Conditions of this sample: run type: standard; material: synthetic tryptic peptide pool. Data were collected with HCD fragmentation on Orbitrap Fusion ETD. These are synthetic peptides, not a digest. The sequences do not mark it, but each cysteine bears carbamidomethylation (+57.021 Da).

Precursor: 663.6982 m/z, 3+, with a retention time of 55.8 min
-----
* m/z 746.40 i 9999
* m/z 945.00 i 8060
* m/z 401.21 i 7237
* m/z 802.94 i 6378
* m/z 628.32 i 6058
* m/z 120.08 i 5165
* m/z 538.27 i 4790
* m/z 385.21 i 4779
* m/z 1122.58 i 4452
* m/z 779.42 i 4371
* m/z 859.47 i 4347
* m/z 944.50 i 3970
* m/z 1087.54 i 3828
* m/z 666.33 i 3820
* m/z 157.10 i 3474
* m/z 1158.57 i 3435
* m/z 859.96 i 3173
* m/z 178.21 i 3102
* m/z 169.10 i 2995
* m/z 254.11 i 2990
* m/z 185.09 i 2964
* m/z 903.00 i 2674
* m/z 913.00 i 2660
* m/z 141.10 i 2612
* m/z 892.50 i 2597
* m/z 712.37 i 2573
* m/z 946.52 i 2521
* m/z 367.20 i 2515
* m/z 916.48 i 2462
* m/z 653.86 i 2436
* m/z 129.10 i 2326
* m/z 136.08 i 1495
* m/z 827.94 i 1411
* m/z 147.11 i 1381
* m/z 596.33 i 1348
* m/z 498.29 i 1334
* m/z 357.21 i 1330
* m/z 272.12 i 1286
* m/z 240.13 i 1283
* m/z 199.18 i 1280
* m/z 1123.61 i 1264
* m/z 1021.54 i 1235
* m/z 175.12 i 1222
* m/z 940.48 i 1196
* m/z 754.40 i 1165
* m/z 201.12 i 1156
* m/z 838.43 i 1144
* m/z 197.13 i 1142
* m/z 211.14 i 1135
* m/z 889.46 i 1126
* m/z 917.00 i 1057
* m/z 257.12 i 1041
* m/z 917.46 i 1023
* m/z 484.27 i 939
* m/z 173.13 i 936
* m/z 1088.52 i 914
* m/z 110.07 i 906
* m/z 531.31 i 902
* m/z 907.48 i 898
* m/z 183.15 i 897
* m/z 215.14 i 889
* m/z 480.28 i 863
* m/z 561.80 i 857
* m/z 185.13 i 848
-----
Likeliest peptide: PSSLIGQALTEILQHPER
ID confidence: 99%
Elemental formula: C87H145N25O28
Theoretical neutral mass: 1988.0691 Da
Error: +1.8 ppm
Bond coverage: 15 of 17
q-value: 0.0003
Neutral mass: 1988.073 Da
Cleavage: one end was not made by the enzyme
Ion assignments:
-----
* m/z 746.40 i 9999 id y13²⁺
* m/z 945.00 i 8060 id ?
* m/z 401.21 i 7237 id y3
* m/z 802.94 i 6378 id y14²⁺
* m/z 628.32 i 6058 id ?
* m/z 120.08 i 5165 id ?
* m/z 538.27 i 4790 id y4
* m/z 385.21 i 4779 id b4
* m/z 1122.58 i 4452 id y9
* m/z 779.42 i 4371 id y6
* m/z 859.47 i 4347 id ?
* m/z 944.50 i 3970 id ?
* m/z 1087.54 i 3828 id ?
* m/z 666.33 i 3820 id y5
* m/z 157.10 i 3474 id a2
* m/z 1158.57 i 3435 id ?
* m/z 859.96 i 3173 id ?
* m/z 178.21 i 3102 id ?
* m/z 169.10 i 2995 id ?
* m/z 254.11 i 2990 id b3-H2O
* m/z 185.09 i 2964 id b2
* m/z 903.00 i 2674 id y16²⁺
* m/z 913.00 i 2660 id ?
* m/z 141.10 i 2612 id ?
* m/z 892.50 i 2597 id y7
* m/z 712.37 i 2573 id ?
* m/z 946.52 i 2521 id y17²⁺
* m/z 367.20 i 2515 id b4-H2O
* m/z 916.48 i 2462 id ?
* m/z 653.86 i 2436 id y11²⁺
* m/z 129.10 i 2326 id ?
* m/z 136.08 i 1495 id ?
* m/z 827.94 i 1411 id ?
* m/z 147.11 i 1381 id ?
* m/z 596.33 i 1348 id ?
* m/z 498.29 i 1334 id b5
* m/z 357.21 i 1330 id a4
* m/z 272.12 i 1286 id b3
* m/z 240.13 i 1283 id ?
* m/z 199.18 i 1280 id ?
* m/z 1123.61 i 1264 id ?
* m/z 1021.54 i 1235 id y8
* m/z 175.12 i 1222 id y1
* m/z 940.48 i 1196 id ?
* m/z 754.40 i 1165 id b8
* m/z 201.12 i 1156 id internal-SL
* m/z 838.43 i 1144 id ?
* m/z 197.13 i 1142 id internal-LT-H2O
* m/z 211.14 i 1135 id ?
* m/z 889.46 i 1126 id ?
* m/z 917.00 i 1057 id ?
* m/z 257.12 i 1041 id internal-GQA
* m/z 917.46 i 1023 id ?
* m/z 484.27 i 939 id internal-EILQ
* m/z 173.13 i 936 id internal-SL-CO
* m/z 1088.52 i 914 id ?
* m/z 110.07 i 906 id immonium H
* m/z 531.31 i 902 id ?
* m/z 907.48 i 898 id ?
* m/z 183.15 i 897 id ?
* m/z 215.14 i 889 id internal-LT
* m/z 480.28 i 863 id b5-H2O
* m/z 561.80 i 857 id y9²⁺
* m/z 185.13 i 848 id internal-AL
-----